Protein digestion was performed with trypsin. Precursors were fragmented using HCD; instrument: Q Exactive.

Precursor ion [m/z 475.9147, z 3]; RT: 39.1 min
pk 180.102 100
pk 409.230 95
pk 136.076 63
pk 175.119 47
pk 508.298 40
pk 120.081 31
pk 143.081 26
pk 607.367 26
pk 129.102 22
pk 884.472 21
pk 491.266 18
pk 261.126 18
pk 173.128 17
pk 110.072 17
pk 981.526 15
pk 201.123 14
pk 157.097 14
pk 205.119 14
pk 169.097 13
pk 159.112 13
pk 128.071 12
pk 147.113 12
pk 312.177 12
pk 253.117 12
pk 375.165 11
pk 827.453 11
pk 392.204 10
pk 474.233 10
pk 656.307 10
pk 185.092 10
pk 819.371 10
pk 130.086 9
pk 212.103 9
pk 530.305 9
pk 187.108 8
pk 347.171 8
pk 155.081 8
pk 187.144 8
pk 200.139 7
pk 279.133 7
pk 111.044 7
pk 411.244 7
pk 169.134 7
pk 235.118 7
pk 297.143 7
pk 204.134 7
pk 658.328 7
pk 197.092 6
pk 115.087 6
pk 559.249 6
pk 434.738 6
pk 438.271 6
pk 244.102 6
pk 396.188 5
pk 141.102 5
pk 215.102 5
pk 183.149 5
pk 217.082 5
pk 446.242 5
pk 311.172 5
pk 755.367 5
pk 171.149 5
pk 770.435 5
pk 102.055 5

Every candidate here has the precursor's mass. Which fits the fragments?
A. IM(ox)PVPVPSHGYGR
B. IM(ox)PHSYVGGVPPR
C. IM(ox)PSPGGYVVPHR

The answer is IM(ox)PSPGGYVVPHR, option C. Totals of matched b and y ions: 2 for A, 2 for B and 14 for C.

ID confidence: confident
Labelled peaks: 110.072 is imm. H, 136.076 is imm. Y, 155.081 is int. PG, 157.097 is int. PS-CO, 175.119 is y1, 185.092 is int. PS, 205.119 is y3²⁺, 212.103 is int. PGG, 235.118 is int. PH, 261.126 is b2, 312.177 is y2, 375.165 is int. PGGY, 392.204 is y3-NH3, 396.188 is int. PSPGG, 409.230 is y3, 474.233 is int. PGGYV, 491.266 is y9²⁺, 508.298 is y4, 559.249 is int. PSPGGY, 607.367 is y5, 656.307 is b7, 755.367 is b8-CH4SO, 770.435 is y6, 819.371 is b8, 827.453 is y7, 884.472 is y8, 981.526 is y9